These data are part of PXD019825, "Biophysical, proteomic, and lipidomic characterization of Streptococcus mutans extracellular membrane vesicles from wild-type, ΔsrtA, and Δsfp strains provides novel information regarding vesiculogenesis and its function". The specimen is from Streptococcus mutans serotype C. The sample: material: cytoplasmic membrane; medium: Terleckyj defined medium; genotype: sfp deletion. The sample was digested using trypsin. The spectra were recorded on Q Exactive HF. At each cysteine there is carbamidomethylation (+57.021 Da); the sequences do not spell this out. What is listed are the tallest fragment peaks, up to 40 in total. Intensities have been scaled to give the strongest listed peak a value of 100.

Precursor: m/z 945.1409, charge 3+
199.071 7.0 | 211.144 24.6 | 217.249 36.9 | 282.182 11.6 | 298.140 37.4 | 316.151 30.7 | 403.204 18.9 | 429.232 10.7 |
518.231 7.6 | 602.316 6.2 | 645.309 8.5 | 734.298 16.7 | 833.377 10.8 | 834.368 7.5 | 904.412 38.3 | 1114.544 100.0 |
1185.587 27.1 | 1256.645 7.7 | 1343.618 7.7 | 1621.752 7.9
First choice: DTVITDIMPLIYDSAAPIAVTDDNNR [90%]
Modifications: none | Error: +5.5 ppm | Share of listed intensity explained: 88% | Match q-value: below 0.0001 | Organism: Streptococcus mutans | Neutral mass: 2832.401 Da | Stretches of unproven order: D1-V3, T5-D6, I7-I11, Y12-S14, P17-I18, T21-D22, N24-R26
Assignments:
199.071 7.0 = b2-H2O+ | 211.144 24.6 = internal-PL | 217.249 36.9 = n/a | 282.182 11.6 = internal-API | 298.140 37.4 = b3-H2O+ | 316.151 30.7 = b3+ | 403.204 18.9 = y3+ | 429.232 10.7 = b4+ |
518.231 7.6 = y4+ | 602.316 6.2 = internal-PLIYD | 645.309 8.5 = b6+ | 734.298 16.7 = y6+ | 833.377 10.8 = y7+ | 834.368 7.5 = n/a | 904.412 38.3 = y8+ | 1114.544 100.0 = y10+ |
1185.587 27.1 = y11+ | 1256.645 7.7 = y12+ | 1343.618 7.7 = n/a | 1621.752 7.9 = y15+